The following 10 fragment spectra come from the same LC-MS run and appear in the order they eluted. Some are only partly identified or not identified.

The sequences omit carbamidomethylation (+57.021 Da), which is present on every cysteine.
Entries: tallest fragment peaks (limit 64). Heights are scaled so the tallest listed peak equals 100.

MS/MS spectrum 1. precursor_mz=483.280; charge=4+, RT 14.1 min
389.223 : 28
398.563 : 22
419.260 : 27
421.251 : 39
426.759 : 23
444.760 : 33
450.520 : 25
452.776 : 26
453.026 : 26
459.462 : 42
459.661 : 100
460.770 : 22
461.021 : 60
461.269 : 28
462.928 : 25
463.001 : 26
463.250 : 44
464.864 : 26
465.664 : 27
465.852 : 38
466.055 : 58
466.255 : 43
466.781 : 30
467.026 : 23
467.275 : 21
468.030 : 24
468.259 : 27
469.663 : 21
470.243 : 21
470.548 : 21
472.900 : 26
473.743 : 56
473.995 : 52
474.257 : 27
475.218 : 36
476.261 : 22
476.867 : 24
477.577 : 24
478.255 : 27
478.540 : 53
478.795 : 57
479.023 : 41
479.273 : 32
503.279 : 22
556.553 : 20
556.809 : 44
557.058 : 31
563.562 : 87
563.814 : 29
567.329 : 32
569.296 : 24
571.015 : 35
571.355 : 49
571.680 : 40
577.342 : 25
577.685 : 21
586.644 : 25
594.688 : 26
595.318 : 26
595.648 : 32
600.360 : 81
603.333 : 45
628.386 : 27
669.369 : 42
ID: VRNGLEKKVEKSRKQM, fairly confident, 85%
Labelled peaks: 389.223 is y6++, 503.279 is y8++, 567.329 is y9++, 421.251 is y10+++, 669.369 is b6, 577.342 is b10++, 479.023 is precursor-NH3++++, 479.273 is precursor-NH3++++ isotope

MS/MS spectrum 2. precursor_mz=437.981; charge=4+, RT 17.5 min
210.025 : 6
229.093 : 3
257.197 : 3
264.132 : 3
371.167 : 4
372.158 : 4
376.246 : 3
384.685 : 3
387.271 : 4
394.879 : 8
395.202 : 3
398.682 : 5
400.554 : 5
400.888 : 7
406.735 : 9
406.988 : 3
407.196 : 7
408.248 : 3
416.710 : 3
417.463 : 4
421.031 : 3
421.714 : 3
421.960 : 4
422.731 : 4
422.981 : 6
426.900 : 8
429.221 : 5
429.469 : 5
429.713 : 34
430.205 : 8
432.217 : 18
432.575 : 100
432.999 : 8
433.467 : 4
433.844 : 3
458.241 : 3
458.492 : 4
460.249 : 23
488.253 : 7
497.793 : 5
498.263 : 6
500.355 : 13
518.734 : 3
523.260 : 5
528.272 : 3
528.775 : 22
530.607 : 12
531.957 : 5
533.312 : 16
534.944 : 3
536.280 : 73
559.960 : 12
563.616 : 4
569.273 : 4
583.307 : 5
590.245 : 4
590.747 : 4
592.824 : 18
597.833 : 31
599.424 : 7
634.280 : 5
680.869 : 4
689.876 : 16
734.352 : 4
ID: AANNPSEATIAKRRSY, fairly confident, 90%
Labelled peaks: 497.793 is y8++, 533.312 is y9++, 597.833 is y10++, 689.876 is y12++, 460.249 is y12+++, 498.263 is y13+++, 536.280 is y14+++, 559.960 is y15+++, 371.167 is b4, 680.869 is y12-H2O++

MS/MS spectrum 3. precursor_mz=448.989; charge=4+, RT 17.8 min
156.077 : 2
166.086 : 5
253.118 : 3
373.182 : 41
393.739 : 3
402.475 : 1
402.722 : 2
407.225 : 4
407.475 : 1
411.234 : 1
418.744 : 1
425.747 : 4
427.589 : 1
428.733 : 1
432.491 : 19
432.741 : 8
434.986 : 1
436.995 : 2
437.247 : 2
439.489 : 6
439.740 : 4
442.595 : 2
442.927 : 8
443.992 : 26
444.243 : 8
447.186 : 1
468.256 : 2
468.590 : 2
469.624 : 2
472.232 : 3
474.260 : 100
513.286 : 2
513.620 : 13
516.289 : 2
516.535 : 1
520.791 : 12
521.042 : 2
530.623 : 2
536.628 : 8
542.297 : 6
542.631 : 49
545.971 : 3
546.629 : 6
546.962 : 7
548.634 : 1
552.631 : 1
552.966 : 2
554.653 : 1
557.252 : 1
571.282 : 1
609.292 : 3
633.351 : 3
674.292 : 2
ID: unassigned

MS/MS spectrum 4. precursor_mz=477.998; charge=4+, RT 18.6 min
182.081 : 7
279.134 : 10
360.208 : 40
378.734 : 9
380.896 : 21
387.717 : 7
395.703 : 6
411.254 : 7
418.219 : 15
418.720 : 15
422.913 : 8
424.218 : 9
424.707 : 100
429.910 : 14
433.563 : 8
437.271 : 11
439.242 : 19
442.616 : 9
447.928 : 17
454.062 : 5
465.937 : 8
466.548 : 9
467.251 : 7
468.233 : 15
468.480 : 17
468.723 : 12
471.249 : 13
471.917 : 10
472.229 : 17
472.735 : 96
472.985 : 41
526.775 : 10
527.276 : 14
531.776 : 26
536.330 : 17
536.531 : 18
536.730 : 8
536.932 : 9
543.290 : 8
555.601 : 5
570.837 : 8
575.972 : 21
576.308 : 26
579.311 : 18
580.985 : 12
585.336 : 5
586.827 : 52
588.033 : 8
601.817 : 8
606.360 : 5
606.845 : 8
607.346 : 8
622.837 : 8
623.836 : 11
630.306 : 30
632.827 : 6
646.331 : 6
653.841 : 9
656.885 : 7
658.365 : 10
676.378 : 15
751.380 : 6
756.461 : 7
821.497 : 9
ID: unidentified

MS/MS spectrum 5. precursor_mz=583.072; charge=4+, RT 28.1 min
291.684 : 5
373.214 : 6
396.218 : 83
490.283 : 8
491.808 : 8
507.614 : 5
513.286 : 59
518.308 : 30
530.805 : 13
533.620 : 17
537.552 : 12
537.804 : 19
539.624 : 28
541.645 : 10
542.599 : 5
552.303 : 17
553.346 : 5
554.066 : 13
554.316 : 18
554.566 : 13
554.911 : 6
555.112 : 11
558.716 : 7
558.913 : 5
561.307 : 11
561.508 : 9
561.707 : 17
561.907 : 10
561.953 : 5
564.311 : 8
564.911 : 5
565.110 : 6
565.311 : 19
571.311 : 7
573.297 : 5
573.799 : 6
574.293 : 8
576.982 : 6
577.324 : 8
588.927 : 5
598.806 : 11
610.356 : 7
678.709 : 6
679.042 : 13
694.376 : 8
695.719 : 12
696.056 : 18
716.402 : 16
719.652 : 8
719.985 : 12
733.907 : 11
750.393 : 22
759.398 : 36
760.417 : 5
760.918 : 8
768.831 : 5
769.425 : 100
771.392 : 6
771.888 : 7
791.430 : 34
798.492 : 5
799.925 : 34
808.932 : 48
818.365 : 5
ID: DKDAEGKRRTVPLAPGDKVLY isolated at M+1, fairly confident, 90%
Labelled peaks: 694.376 is y6, 791.430 is y7, 396.218 is y7++, 695.719 is y19+++, 554.066 is y20++++, 733.907 is b13++, 769.425 is b14++, 513.286 is b14+++, 678.709 is b19+++, 716.402 is b20+++, 760.417 is b14-H2O++, 760.918 is b14-NH3++, 610.356 is PGDKVL internal, 554.316 is y20++++ isotope, 554.566 is y20++++ 2nd isotope, 679.042 is b19+++ isotope, 696.056 is y19+++ isotope

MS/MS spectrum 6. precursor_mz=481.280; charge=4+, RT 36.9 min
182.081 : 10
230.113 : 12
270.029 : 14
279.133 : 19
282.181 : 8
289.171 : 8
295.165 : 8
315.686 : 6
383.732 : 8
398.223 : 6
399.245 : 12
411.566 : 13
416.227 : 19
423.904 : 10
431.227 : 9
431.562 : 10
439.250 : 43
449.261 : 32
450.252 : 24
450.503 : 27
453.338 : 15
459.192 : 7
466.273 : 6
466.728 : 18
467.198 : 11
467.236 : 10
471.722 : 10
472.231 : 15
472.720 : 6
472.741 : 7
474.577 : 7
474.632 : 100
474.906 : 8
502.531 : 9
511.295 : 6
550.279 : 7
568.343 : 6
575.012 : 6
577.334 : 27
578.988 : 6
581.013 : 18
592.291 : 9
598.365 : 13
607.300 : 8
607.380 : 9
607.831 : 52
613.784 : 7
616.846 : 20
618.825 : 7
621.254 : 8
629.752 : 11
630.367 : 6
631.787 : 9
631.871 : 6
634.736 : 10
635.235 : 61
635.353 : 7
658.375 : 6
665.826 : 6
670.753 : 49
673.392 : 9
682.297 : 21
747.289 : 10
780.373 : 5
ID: none found

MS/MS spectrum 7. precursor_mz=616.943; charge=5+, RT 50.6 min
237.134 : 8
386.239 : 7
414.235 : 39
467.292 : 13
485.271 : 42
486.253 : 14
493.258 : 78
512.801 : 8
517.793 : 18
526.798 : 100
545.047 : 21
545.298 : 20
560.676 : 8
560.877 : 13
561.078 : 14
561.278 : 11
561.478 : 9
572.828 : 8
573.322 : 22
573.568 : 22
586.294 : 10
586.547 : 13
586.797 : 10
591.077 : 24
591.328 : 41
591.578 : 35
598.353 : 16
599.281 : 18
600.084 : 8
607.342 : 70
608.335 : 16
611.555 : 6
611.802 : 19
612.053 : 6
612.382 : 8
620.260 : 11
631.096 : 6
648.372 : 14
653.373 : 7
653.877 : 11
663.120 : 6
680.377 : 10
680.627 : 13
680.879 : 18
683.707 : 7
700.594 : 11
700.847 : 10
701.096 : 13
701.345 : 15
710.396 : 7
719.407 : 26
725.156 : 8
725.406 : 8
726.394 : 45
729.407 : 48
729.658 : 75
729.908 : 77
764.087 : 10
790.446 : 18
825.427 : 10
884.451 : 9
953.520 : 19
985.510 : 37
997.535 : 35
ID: EVRERAARQGRNPSTGAVLQIAASKAPVF isolated at M+1, tentative, 60%
Labelled peaks: 648.372 is y6, 719.407 is y7, 790.446 is y8, 683.707 is b19+++, 726.394 is b20+++, 764.087 is b21+++

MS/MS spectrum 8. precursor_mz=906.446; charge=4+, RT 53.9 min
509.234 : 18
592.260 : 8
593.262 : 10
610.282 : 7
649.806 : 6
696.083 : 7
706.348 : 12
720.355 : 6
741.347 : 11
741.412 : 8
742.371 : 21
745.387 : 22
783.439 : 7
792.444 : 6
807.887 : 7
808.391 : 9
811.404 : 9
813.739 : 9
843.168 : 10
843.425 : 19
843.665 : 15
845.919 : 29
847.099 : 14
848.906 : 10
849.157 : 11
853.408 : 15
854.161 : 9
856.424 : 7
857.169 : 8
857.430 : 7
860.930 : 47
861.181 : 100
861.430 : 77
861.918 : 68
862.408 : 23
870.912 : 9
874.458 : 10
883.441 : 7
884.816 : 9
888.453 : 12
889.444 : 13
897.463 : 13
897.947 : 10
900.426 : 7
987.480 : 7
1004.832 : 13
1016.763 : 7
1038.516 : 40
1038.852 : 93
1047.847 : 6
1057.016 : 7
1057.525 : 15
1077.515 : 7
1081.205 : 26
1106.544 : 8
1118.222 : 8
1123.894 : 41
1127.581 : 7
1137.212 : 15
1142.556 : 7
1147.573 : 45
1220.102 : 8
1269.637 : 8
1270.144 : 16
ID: VIPAQGTRDDNMIVVN[+0.9840]VGAQSTRDGAM[+15.9949]KATGAQAY, tentative, 50%
Labelled peaks: 509.234 is y5, 610.282 is y6, 900.426 is y18++, 1057.016 is y21++, 1106.544 is y22++, 857.430 is y25+++, 853.408 is y33++++, 649.806 is b12++, 706.348 is b13++, 1270.144 is b24++, 847.099 is b24+++, 1038.852 is b30+++, 593.262 is y6-NH3, 1220.102 is y24-NH3++, 1057.525 is y21++ isotope

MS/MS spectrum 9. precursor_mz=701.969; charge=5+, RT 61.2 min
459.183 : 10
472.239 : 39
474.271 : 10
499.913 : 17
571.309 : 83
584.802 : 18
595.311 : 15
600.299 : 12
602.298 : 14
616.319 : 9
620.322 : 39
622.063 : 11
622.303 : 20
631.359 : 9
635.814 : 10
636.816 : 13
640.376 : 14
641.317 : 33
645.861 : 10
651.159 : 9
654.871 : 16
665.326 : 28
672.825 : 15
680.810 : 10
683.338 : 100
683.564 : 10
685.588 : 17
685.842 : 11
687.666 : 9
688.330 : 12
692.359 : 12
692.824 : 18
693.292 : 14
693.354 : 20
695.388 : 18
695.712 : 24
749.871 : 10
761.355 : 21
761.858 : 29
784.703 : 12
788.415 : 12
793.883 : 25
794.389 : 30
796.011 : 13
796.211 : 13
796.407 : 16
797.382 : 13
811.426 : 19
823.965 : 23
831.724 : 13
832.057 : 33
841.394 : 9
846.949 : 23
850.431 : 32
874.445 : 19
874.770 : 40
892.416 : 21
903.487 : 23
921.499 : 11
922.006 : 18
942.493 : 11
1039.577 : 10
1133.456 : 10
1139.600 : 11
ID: SAMGRRSSELGAPQSAIIAANWKCSSKTLRSIA isolated at M+1, tentative, 60%
Labelled peaks: 811.426 is y14++, 846.949 is y15++, 903.487 is y16++, 602.298 is b12++, 793.883 is b16++, 850.431 is b17++, 942.493 is b19++, 794.389 is b16++ isotope

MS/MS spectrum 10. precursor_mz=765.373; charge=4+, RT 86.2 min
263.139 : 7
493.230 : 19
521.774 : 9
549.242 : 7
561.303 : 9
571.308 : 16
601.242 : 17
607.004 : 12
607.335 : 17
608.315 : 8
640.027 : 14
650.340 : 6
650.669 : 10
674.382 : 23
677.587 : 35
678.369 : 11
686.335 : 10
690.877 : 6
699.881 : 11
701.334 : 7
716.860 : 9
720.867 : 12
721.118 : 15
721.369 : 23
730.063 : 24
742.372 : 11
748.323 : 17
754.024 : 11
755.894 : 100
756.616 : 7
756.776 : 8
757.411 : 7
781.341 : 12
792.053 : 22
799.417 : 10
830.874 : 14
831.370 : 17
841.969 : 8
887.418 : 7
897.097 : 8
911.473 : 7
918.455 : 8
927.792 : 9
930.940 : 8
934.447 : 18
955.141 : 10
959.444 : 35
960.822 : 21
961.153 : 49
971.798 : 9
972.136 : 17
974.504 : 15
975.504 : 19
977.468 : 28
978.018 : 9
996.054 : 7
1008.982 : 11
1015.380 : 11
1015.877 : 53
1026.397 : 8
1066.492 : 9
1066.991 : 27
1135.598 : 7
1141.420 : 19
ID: KELGEELKDVGSIVIAHVDCTTDRDVC, confident, 99%
Labelled peaks: 549.242 is y4, 1026.397 is y8, 1141.420 is y9, 781.341 is y13++, 830.874 is y14++, 887.418 is y15++, 930.940 is y16++, 959.444 is y17++, 1008.982 is y18++, 1066.492 is y19++, 754.024 is y20+++, 934.447 is y25+++, 977.468 is y26+++, 686.335 is b6, 799.417 is b7, 521.774 is b9++, 571.308 is b10++, 699.881 is b13++, 607.004 is b17+++, 640.027 is b18+++, 678.369 is b19+++, 927.792 is b25+++, 960.822 is b26+++, 690.877 is b13-H2O++, 607.335 is b17+++ isotope, 831.370 is y14++ isotope, 961.153 is b26+++ isotope

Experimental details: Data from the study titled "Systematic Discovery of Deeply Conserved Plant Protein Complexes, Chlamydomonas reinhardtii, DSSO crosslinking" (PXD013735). Sample species: Chlamydomonas reinhardtii. Co-fractionation and crosslinking mass spectrometry to discover conserved protein complexes in Chlamydomonas reinhardtii. A native cell extract was separated by size exclusion chromatography. Each fraction was crosslinked with DSSO and digested with trypsin or chymotrypsin, and each digest was run twice. Native lysate fractionated on BioSep SEC-s-4000; fractions crosslinked with 0.5 mM DSSO for 1 h, ultrafiltered, reduced/alkylated, digested with trypsin or chymotrypsin, C18 desalted; Orbitrap Fusion Lumos, 135 min data-dependent MS2 (CID) and MS3 (HCD) crosslink method. Conditions of this sample: run type: fraction series; strain: UTEX 90; material: whole-cell native extract; treatment: DSSO crosslinking (0.5 mM, 1 hour); extract: size exclusion chromatography fraction of native extract; fraction: SEC fraction 15. The proteins were cleaved with chymotrypsin. Acquired on Orbitrap Fusion Lumos with CID.